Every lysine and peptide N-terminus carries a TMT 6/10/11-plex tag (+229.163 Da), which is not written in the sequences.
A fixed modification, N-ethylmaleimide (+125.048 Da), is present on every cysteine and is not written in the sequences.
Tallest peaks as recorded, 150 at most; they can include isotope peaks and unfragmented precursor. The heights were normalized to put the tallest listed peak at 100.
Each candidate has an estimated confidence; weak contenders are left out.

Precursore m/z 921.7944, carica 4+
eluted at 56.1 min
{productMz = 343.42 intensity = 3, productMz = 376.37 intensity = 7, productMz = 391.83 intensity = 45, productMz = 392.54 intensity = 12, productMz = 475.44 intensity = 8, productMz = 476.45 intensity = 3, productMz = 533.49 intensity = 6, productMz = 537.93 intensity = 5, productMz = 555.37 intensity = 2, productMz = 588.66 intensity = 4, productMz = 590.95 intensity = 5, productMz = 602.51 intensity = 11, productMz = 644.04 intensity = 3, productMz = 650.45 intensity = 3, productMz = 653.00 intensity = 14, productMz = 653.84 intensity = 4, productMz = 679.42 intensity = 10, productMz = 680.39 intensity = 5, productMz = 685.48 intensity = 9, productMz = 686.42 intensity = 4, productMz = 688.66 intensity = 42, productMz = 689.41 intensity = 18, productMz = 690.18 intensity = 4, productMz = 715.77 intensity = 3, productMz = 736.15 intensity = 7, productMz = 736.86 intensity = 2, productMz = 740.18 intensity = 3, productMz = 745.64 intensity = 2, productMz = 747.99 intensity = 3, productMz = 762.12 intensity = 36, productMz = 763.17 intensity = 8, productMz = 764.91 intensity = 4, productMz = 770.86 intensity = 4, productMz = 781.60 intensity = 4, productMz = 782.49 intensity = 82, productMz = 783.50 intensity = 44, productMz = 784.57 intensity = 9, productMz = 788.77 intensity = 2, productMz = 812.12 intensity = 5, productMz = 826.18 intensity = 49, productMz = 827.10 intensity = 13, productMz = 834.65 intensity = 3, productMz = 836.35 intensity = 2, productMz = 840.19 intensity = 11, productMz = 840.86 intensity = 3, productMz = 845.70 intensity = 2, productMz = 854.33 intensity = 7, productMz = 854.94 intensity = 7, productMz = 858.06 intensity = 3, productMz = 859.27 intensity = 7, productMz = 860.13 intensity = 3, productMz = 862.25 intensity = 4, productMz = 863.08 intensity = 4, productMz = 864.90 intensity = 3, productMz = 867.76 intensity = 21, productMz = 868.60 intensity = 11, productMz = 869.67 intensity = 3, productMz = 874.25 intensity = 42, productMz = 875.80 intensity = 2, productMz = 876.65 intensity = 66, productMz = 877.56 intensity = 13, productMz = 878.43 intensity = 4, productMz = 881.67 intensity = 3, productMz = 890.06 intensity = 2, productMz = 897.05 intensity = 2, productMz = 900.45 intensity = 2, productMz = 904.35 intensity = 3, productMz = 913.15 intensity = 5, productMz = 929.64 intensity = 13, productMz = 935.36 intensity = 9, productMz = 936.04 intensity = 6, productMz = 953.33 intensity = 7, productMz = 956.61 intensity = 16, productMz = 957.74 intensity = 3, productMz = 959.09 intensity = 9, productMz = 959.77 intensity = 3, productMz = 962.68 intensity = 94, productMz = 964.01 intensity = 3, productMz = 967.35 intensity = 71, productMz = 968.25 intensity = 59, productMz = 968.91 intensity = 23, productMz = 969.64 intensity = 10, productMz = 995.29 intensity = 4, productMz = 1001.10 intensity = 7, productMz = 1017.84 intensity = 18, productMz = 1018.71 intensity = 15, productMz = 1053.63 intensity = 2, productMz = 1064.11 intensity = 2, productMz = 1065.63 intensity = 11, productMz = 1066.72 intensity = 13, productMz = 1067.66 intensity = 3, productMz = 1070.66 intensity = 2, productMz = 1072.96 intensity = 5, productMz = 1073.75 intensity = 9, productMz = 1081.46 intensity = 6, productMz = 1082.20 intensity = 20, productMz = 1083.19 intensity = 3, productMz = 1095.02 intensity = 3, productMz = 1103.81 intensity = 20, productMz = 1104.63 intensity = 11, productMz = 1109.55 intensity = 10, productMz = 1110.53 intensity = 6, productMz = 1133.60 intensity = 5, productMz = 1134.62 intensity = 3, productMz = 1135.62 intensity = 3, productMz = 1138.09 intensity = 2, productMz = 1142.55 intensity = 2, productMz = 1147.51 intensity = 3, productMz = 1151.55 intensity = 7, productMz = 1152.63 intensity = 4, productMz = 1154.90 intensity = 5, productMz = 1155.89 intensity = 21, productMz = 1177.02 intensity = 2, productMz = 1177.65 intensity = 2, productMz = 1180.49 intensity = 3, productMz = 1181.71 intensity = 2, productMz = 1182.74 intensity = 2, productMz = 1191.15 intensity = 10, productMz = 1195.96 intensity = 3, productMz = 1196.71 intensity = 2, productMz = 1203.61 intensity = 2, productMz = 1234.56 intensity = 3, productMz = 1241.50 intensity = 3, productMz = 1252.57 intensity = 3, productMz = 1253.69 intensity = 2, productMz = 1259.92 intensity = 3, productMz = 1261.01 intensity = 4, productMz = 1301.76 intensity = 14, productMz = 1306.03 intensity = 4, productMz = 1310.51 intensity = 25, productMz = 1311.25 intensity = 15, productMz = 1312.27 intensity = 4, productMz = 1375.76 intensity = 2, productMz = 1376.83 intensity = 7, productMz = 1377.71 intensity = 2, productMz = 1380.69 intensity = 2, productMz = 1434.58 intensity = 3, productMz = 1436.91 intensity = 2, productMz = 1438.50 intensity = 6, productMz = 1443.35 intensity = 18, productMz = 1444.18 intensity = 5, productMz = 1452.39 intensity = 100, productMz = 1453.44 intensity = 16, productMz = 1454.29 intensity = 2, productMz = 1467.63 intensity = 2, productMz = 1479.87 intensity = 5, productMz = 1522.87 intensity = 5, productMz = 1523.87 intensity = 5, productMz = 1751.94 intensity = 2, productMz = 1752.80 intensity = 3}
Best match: KLSSAEETAFQTPKPSQTPSVPPLVK 0.99
Mass error: +4.4 ppm
Intensity explained: 40%
From protein: Nucleoporin NDC1 (Ndc1, Q8VCB1)
Residues: 404-429
Neutral mass: 3683.148 Da
Residues whose order the peaks leave open: K1-S4, A5-E7, P13-Q17, P19-S20, P23-L24, V25-K26
Annotated peaks:
y2: 475.44
y4: 685.48
y5: 782.49
y5++: 391.83
y8: 1065.63
y14++: 967.35
y15++: 1017.84
y18++: 1191.15
b4: 874.25
b7: 1203.61
b7++: 602.51
b8++: 653.00
b9: 1375.76
b9++: 688.66
b10++: 762.12
b11++: 826.18
b12: 1751.94
b12++: 876.65
b17+++: 840.19
b18++: 1310.51
b20+++: 935.36
b14++ or b25+++: 1103.81
y2 iso1: 476.45
y4 iso1: 686.42
y5 iso1: 783.50
b12 iso1: 1752.80

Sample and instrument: The material is from Mus musculus. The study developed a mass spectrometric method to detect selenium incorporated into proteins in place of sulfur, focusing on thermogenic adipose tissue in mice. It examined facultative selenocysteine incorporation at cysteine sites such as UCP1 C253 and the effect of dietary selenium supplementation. Protease used: trypsin. The instrument was LTQ Orbitrap Velos, and the fragmentation method was CID. Low-resolution MS/MS; allow 0.5 m/z on fragment masses.